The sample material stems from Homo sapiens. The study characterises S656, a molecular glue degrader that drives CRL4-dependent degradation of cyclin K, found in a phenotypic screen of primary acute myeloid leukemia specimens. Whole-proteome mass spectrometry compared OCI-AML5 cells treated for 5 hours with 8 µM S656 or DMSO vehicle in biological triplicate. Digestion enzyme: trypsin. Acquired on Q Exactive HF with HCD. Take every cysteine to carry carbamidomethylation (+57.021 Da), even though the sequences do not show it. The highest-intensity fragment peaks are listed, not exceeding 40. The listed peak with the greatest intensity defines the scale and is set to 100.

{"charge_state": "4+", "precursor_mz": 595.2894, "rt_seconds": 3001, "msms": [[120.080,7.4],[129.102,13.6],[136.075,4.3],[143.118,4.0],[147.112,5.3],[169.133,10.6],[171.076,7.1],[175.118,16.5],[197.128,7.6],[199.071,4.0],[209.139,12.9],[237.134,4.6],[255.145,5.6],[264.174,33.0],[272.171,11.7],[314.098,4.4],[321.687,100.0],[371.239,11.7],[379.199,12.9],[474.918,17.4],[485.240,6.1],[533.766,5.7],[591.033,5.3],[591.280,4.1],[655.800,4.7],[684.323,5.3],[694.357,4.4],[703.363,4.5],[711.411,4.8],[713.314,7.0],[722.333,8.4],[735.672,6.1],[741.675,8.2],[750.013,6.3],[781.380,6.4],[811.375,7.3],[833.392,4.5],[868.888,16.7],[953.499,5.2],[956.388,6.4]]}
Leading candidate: [Delta:H(2)C(2)]-LGDDEDREPSLRPDDDRVPR
ID confidence: very weak
Measured neutral mass: 2377.128 Da
Fragment assignments: a2+ at 169.133 | y1+ at 175.118 | b2+ at 197.128 | y2-NH3+ at 255.145 | y4++ at 264.174 | y2+ at 272.171 | y5++ at 321.687 | y3+ at 371.239 | y6++ at 379.199 | y12+++ at 474.918 | y8++ at 485.240 | precursor-NH3++++ at 591.033 | precursor-NH3++++ isotope at 591.280 | y12-NH3++ at 703.363 | b14++ at 811.375 | b15++ at 868.888 | b8+ at 956.388